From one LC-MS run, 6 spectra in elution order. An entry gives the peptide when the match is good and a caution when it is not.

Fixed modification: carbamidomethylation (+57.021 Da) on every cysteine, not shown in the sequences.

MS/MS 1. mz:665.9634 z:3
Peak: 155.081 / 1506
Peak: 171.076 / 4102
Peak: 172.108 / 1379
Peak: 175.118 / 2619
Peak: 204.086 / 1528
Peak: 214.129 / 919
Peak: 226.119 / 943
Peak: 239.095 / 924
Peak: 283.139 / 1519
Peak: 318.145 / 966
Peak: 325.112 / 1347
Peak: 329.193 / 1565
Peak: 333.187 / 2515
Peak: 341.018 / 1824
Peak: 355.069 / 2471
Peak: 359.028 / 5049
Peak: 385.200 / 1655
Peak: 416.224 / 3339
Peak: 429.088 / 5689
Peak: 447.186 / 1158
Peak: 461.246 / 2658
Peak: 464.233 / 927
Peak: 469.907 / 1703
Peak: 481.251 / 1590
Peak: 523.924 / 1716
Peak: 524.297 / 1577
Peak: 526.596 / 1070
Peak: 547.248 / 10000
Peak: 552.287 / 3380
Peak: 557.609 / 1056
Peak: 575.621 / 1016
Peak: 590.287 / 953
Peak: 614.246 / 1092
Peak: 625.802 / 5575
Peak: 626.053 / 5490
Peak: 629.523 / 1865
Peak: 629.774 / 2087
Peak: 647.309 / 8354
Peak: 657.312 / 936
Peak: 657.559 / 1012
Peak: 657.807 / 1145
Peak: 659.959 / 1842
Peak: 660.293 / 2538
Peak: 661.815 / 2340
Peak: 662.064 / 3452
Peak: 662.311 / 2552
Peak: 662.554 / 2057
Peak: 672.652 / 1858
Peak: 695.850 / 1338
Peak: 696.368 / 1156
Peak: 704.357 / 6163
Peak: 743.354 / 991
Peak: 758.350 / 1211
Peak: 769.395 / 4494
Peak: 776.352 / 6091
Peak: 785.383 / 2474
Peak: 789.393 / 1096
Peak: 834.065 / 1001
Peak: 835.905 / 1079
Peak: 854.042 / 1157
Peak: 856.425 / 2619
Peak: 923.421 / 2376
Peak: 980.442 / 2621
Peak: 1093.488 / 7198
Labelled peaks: y(1) +R at 175.118, y(4) +PGS at 416.224, y(7) +PQQ at 769.395, y(7)++ at 385.200, y(8) +S at 856.425, b(11)++ at 614.246, a(2) at 172.108, precursor-H2O+++ at 659.959, precursor-NH3+++ at 660.293
Peptide: AQHN[Deamidated]DSEQTQSPQQPGSR [40%]; else AQHNDSEQ[Deamidated]TQSPQQPGSR [5%]; else AQHNDSEQTQ[Deamidated]SPQQPGSR [5%]
The peaks do not settle the modification site.

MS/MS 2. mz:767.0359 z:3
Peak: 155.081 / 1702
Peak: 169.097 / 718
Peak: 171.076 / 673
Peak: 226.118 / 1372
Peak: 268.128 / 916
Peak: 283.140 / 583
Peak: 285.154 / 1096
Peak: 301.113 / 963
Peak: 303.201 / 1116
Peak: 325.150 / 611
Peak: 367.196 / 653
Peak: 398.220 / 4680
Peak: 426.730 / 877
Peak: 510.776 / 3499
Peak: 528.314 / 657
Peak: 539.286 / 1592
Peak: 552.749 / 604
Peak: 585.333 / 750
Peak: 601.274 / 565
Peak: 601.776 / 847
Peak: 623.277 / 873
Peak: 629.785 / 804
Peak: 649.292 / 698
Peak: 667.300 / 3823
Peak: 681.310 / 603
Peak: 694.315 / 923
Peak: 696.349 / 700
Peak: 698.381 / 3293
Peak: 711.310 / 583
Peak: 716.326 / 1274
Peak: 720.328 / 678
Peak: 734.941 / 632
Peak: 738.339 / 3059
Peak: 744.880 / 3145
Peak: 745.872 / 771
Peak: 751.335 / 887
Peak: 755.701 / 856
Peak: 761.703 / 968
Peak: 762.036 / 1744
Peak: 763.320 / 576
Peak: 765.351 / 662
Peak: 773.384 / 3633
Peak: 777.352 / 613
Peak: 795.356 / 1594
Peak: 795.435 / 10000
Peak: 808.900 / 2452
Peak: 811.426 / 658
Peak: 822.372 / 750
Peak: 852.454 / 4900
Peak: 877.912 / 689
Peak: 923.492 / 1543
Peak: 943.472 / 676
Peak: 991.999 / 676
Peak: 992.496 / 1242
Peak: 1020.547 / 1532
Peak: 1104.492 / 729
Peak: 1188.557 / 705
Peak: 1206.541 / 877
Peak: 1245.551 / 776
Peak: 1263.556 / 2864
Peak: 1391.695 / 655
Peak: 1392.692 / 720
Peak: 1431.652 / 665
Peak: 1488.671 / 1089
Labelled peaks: y(3) +GVK at 303.201, y(5) +PQ at 528.314, y(6) +G at 585.333, y(7) +P[Oxidation] at 698.381, y(8) +P at 795.435, y(8)++ at 398.220, y(9) +G at 852.454, y(9)++ at 426.730, y(10) +A at 923.492, y(11) +P at 1020.547, y(11)++ at 510.776, y(12)++ +G at 539.286, y(16) at 1391.695, y(16)++ at 696.349, b(4) at 301.113, b(8) at 667.300, b(9) +A at 738.339, b(10) +G at 795.356, b(8)-H2O at 649.292, b(9)-H2O at 720.328, b(10)-H2O at 777.352, int GP at 155.081, int PA at 169.097, int P[Oxidation]G at 171.076, int PQ at 226.118, int GPP[Oxidation] at 268.128, int GPQ at 283.140, int QGV at 285.154, int GGPP[Oxidation] at 325.150, int PP[Oxidation]GV at 367.196, y(16) iso1 at 1392.692
Peptide: GEGGPP[Oxidation]GVAGP[Oxidation]P[Oxidation]GGSGPAGPP[Oxidation]GPQGVK [55%]; else GEGGP[Oxidation]PGVAGP[Oxidation]P[Oxidation]GGSGPAGPP[Oxidation]GPQGVK [20%]
The peaks do not settle the modification site.

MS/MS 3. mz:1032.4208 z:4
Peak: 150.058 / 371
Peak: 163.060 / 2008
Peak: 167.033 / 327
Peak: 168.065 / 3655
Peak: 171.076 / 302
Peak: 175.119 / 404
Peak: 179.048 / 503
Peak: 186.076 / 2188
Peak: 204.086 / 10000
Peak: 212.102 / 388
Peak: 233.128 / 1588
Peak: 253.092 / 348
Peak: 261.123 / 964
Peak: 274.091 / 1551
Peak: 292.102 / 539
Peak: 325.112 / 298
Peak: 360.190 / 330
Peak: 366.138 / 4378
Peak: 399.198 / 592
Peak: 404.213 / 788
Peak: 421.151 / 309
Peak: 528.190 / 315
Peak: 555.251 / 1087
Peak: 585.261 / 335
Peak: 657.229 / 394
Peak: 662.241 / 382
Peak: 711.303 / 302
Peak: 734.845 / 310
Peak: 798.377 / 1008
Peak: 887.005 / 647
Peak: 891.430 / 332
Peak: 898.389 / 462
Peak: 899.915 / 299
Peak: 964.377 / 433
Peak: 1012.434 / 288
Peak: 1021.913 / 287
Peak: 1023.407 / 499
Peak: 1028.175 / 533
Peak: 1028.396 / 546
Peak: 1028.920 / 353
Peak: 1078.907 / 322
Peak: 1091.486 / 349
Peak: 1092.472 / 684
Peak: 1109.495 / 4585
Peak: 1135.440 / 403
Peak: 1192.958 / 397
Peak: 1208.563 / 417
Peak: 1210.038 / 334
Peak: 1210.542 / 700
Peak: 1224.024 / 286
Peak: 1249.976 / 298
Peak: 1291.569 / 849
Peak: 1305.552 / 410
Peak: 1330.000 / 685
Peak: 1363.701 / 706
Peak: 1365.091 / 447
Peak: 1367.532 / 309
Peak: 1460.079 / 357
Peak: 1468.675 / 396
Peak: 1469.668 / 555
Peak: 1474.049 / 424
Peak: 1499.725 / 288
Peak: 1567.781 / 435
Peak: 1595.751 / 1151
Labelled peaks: y(3) +HDK at 399.198, y(5) +AD at 585.261, y(8) +ANQ at 898.389, y(9) +N at 1012.434, y(10) +P at 1109.495, y(10)++ at 555.251, y(11) +V at 1208.563, y(13) +PY at 1468.675, y(13)++ at 734.845, b(6) at 662.241, b(17)++ at 964.377, b(19)++ +NN[Deamidated] at 1078.907, b(20)++ +L at 1135.440, b(21)++ +D at 1192.958, b(22)++ +N at 1249.976, b(23)++ +C at 1330.000, b(25)++ +PY at 1460.079, y(10)-H2O at 1091.486, y(10)-NH3 at 1092.472, y(21)-H2O++ at 1224.024, precursor-NH3++++ at 1028.175, int PYV at 360.190, int CPY at 421.151, y(13) iso1 at 1469.668
Peptide: IGDTCDNNQDIDEDGHQNN[Deamidated]LDNCPYVPNANQADHDK [20%]; else IGDTCDNNQDIDEDGHQN[Deamidated]NLDNCPYVPNANQADHDK [20%]; else IGDTCDNN[Deamidated]QDIDEDGHQNNLDNCPYVPNANQADHDK [20%]; else IGDTCDN[Deamidated]NQDIDEDGHQNNLDNCPYVPNANQADHDK [20%]
The peaks do not settle the modification site.

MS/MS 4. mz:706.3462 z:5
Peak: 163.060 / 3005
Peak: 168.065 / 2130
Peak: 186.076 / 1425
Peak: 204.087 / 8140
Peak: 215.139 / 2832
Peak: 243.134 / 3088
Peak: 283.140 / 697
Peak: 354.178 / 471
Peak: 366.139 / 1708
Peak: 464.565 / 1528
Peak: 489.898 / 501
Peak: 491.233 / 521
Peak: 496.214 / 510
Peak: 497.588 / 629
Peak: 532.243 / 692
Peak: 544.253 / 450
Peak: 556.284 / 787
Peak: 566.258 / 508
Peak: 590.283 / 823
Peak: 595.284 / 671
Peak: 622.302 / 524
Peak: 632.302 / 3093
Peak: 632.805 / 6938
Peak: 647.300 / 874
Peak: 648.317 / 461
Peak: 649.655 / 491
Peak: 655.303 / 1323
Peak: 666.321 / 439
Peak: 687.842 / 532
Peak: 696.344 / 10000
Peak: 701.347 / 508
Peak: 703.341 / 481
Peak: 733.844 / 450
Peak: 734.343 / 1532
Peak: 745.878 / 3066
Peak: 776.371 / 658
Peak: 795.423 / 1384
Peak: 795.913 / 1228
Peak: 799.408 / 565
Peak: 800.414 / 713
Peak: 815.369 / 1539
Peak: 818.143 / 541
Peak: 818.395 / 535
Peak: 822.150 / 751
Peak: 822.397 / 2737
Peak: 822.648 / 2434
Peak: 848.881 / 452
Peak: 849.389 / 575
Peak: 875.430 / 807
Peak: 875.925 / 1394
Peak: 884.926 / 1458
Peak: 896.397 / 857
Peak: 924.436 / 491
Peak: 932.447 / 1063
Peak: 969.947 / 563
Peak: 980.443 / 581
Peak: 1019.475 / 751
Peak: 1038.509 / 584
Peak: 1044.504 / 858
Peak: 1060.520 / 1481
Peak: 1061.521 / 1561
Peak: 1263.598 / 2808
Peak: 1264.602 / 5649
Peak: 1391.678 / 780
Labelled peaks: -
Peptide: unidentified

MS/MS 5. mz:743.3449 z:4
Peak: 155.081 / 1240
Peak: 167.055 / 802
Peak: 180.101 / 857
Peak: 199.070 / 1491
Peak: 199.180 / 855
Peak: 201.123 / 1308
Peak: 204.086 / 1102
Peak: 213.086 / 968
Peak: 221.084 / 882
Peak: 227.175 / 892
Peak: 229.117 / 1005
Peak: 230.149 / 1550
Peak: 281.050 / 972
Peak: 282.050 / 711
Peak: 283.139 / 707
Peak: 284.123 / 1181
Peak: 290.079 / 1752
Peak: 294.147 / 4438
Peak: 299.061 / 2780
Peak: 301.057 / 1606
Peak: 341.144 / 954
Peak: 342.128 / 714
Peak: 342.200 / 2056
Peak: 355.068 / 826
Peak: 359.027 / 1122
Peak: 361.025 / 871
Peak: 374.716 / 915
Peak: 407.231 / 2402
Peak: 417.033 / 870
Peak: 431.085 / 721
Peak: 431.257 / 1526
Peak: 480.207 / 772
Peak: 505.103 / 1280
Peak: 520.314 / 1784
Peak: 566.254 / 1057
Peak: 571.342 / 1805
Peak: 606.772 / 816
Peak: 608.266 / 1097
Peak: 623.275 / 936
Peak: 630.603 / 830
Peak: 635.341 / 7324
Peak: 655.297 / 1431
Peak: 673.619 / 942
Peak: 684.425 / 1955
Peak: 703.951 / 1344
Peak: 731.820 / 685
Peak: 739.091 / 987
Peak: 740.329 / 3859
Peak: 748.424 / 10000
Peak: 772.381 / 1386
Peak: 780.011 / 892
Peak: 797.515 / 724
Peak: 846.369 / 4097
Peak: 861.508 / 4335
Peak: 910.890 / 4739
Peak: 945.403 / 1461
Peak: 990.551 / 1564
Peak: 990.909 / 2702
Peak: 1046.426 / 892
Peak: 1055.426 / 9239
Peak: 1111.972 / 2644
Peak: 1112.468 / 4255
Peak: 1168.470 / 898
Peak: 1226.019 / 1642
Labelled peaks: y(2) +M[Oxidation]K at 294.147, y(3) +I at 407.231, y(4) +I at 520.314, y(5) +D at 635.341, y(6) +L at 748.424, y(6)++ at 374.716, y(7) +I at 861.508, y(7)++ at 431.257, y(8) +E at 990.551, b(2) +GP at 155.081, b(3) +E at 284.123, b(4) +G at 341.144, b(6) +PQ at 566.254, b(7) +G at 623.275, b(13)++ at 606.772, b(14)++ +P at 655.297, b(16)++ +P[Oxidation]G at 740.329, b(18)++ +PD at 846.369, b(19)++ +E at 910.890, b(20)++ +C at 990.909, b(21)++ +E at 1055.426, b(22)++ +I at 1111.972, b(24)++ +LD at 1226.019, y(2)-CH4SO at 230.149, y(5)-CH4SO at 571.342, y(6)-CH4SO at 684.425, y(7)-CH4SO at 797.515, b(16)-NH3++ at 731.820, b(21)-H2O++ at 1046.426, precursor-NH3++++ at 739.091, int IL-CO at 199.180, int LD-CO at 201.123, int PD at 213.086, int IL at 227.175, int LD at 229.117, int GPQ at 283.139, int EC at 290.079, int PDE at 342.128, int ILD at 342.200, int PP[Oxidation]GPD at 480.207, b(22)++ iso1 at 1112.468
Peptide: GPEGPQGPP[Oxidation]GHQGPP[Oxidation]GPDECEILDIIM[Oxidation]K [65%]

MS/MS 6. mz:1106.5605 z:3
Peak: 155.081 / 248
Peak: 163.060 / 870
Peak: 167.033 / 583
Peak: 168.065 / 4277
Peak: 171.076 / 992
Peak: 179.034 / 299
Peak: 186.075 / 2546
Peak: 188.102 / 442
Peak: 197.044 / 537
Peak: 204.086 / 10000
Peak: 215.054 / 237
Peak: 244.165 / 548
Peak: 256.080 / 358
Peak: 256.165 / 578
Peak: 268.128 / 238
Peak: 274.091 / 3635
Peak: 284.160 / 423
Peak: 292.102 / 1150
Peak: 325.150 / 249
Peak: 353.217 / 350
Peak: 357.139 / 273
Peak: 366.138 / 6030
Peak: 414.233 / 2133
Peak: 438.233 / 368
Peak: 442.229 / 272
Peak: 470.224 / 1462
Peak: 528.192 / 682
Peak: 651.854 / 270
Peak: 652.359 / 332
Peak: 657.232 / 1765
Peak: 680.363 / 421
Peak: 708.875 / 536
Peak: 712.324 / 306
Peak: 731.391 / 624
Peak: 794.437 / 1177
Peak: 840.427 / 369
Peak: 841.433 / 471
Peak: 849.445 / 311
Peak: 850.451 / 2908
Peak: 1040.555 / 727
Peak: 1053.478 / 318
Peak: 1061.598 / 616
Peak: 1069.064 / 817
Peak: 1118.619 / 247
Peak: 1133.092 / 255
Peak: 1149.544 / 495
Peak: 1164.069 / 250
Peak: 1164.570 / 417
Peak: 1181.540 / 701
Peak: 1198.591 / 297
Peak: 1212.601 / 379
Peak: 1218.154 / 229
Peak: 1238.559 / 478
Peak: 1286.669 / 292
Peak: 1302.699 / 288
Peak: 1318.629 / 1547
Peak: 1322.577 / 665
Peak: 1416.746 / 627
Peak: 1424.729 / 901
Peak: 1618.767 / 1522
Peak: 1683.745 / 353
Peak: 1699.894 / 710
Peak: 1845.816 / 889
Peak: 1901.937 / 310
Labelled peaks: y(2) +PK at 244.165, y(4) +P[Oxidation]G at 414.233, y(8) at 794.437, y(11) +PIG at 1061.598, y(12) +G at 1118.619, y(14) +PS at 1302.699, y(14)++ at 651.854, y(15)++ +G at 680.363, y(16) +G at 1416.746, y(16)++ at 708.875, y(19) +P[Oxidation]GI at 1699.894, y(19)++ at 850.451, y(23)++ at 1040.555, y(24)++ +G at 1069.064, y(25)++ +Q at 1133.092, y(27)++ +GL at 1218.154, y(31)++ at 1424.729, b(4) at 357.139, b(5) +I at 470.224, b(11) at 1053.478, b(12) +Q at 1181.540, b(13) +G at 1238.559, b(17) at 1618.767, y(3)-NH3 at 284.160, a(5) at 442.229, int GPP[Oxidation] at 268.128, int GPP[Oxidation]G at 325.150, y(14)++ iso1 at 652.359
Peptide: GEP[Oxidation]GIP[Oxidation]GDQGLQGPP[Oxidation]GIP[Oxidation]GIGGPSGPIGPP[Oxidation]GIP[Oxidation]GPK [35%]

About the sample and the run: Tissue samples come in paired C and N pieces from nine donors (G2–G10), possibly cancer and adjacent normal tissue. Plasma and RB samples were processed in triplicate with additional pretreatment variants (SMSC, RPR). Proteins digested either in solution (ISD) or by protein aggregation capture (PAC); optional plasma pretreatments coded SMSC and RPR; LC-MS/MS proteomics. Peptides were produced with trypsin as the protease. Fragmentation: HCD.